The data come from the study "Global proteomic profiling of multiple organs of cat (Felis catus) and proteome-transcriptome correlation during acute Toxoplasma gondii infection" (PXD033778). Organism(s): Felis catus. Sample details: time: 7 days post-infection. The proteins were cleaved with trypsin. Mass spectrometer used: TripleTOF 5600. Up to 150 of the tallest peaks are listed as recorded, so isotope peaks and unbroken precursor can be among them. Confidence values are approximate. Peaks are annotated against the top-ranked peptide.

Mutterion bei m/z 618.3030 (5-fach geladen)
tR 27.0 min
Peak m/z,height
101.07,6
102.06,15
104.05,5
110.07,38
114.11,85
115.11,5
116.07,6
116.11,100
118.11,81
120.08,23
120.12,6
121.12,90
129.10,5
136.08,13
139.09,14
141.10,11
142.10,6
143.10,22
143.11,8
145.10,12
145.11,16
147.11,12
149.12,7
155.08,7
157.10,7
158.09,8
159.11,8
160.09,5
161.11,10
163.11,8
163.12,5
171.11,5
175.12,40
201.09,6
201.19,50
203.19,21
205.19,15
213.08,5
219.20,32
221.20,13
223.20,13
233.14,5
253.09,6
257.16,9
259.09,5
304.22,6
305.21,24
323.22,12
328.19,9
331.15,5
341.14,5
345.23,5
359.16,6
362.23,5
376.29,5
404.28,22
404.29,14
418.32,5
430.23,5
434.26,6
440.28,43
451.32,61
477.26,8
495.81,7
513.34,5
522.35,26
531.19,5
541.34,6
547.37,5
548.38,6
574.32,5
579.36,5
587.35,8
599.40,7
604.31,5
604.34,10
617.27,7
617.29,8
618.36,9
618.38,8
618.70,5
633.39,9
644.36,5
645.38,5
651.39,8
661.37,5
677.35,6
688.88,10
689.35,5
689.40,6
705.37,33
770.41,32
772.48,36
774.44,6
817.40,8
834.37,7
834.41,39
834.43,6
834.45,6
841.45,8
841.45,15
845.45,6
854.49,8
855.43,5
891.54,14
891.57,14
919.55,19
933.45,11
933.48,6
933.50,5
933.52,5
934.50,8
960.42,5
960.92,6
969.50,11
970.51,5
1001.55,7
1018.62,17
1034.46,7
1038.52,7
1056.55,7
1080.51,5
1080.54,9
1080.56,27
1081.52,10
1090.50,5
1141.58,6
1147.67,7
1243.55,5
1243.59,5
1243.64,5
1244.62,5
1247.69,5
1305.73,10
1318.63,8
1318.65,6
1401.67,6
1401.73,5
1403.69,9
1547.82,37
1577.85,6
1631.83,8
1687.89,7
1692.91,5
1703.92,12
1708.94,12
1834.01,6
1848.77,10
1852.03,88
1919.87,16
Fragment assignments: [(451.32, "y1"), (522.35, "y2"), (651.39, "y3"), (404.28, "b1"), (541.34, "b2"), (328.19, "b3++"), (770.41, "b4"), (841.45, "b5"), (969.50, "b6"), (1056.55, "b7"), (1318.63, "b9"), (1919.87, "b14"), (960.42, "b14++"), (1090.50, "b16++"), (633.39, "y3-H2O"), (834.45, "y5-NH3"), (1038.52, "b7-H2O"), (376.29, "a1"), (513.34, "a2"), (136.08, "immonium Y"), (305.21, "tag ion"), (114.11, "tag reporter"), (115.11, "tag reporter"), (116.11, "tag reporter"), (118.11, "tag reporter"), (120.12, "tag reporter"), (960.92, "b14++ isotope"), (970.51, "b6 isotope")]
Leading candidate: (+304.21)-VHNDAQSFDYDHDAFLGAEEAK(+304.21) (0.99)
Formula: C122[13C]14H199N35[15N]2O45; Calculated monoisotopic mass: 3086.4831 Da; Mass error: -1.5 ppm; Protein match: Calumenin (CALU, A0ABI7WYV0); Organism: Felis catus; Order not fixed by the main ion series: F8-D9, Y10-A14, F15-L16, G17-E19